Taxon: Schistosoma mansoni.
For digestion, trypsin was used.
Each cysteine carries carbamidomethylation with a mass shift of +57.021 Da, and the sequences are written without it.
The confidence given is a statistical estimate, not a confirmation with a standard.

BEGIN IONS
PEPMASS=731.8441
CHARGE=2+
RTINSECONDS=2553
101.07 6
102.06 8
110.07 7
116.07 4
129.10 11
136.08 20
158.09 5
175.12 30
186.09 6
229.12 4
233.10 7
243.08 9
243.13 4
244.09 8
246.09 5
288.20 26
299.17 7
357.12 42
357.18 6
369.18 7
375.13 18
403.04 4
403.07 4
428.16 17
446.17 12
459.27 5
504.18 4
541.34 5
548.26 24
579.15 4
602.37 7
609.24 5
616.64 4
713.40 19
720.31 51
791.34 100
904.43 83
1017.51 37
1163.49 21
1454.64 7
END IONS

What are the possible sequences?
- EMNALIAGDNCVR	0.99

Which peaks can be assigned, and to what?
102.06 a1 | 158.09 y1-NH3 | 175.12 y1 | 186.09 NA internal | 233.10 a2 | 243.08 b2-H2O | 244.09 AGD internal | 246.09 MN internal | 299.17 NAL internal | 357.12 b3-H2O | 357.18 IAGD internal | 375.13 b3 | 428.16 b4-H2O | 446.17 b4 | 548.26 y4 | 720.31 y6 | 791.34 y7 | 904.43 y8 | 1017.51 y9